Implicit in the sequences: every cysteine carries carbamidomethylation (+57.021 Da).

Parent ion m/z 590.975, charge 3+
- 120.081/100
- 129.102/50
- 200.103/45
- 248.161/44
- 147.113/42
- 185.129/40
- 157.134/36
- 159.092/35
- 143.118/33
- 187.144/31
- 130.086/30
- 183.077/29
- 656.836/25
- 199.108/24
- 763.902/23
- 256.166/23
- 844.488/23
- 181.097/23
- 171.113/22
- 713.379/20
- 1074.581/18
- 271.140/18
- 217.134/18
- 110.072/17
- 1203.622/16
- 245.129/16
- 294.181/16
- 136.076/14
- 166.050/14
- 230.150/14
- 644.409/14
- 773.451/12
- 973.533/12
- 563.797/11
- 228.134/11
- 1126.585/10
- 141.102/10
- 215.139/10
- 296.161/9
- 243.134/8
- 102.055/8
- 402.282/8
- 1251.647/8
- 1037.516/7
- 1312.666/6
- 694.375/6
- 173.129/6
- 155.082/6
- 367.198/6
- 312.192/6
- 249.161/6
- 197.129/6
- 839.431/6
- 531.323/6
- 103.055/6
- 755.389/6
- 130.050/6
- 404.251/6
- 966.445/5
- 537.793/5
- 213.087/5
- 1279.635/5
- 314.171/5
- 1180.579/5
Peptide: FPTLWSGARSTYGVTK
Assignment confidence: very likely
Modified residues: none
Molecular formula: C82H123N21O23
Monoisotopic mass: 1769.9101 Da
Explained intensity: 44%
Bonds covered: 8 of 15
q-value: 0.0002
Protein match: Heterogeneous nuclear ribonucleoprotein U-like protein 2 (Hnrnpul2, Q00PI9)
Position in protein: 272-287
Species: Mus musculus
Identified fragments: y1 147.113, y2 248.161, y4 404.251, y7 755.389, y11 1126.585, y11²⁺ 563.797, y12 1312.666, y12²⁺ 656.836, y13²⁺ 713.379, y14²⁺ 763.902, b2 245.129, y1-H2O 129.102, y1-NH3 130.086, y2-H2O 230.150, a2 217.134, PTL-H2O internal 294.181, PTL internal 312.192, Imm-F 120.081, Imm-Y 136.076, Imm-W 159.092

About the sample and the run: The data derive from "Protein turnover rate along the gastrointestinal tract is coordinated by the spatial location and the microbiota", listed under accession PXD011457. The sample material stems from Mus musculus. Conditions of this sample: fraction: SAX fraction pH 11. Digest: trypsin. MS/MS fragmentation: HCD.